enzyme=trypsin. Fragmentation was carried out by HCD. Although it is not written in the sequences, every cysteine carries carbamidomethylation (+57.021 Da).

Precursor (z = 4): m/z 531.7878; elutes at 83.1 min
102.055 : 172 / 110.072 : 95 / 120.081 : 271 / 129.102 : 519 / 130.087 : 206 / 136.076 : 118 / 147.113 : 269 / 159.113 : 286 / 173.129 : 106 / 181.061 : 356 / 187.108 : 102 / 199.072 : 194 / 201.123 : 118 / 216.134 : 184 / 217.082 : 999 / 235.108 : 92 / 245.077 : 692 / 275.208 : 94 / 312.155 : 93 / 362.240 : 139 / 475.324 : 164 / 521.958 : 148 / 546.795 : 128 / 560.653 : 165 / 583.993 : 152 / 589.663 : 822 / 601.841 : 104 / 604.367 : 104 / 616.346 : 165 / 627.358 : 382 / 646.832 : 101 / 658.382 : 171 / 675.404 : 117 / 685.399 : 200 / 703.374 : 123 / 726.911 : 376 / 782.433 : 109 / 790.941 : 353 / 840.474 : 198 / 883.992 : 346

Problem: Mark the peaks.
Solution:
  217.082 a2
  589.663 y15+++
  245.077 b2
  129.102 y1-H2O
  627.358 y16+++
  726.911 y12++
  790.941 y13++
  883.992 y15++
  159.113 y4+++
  147.113 y1
  130.087 y1-NH3
  840.474 y14++
  216.134 internal SK
  102.055 imm(E)
  658.382 y11++
  560.653 y14+++
  475.324 y4
  362.240 y3
  201.123 internal IS
  675.404 y6
  782.433 y13-NH3++
  173.129 internal IS-CO
  601.841 y10++
  604.367 y5
  187.108 internal SV
  110.072 imm(H)
  275.208 y2

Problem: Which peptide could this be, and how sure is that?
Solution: DEISVQHIREELAELSKK - secure

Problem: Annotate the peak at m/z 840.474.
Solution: m/z: 840.474 | Ion: y14++ | Description: the last 14 residues (VQHIREELAELSKK), charge 2+

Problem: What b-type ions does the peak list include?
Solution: b2.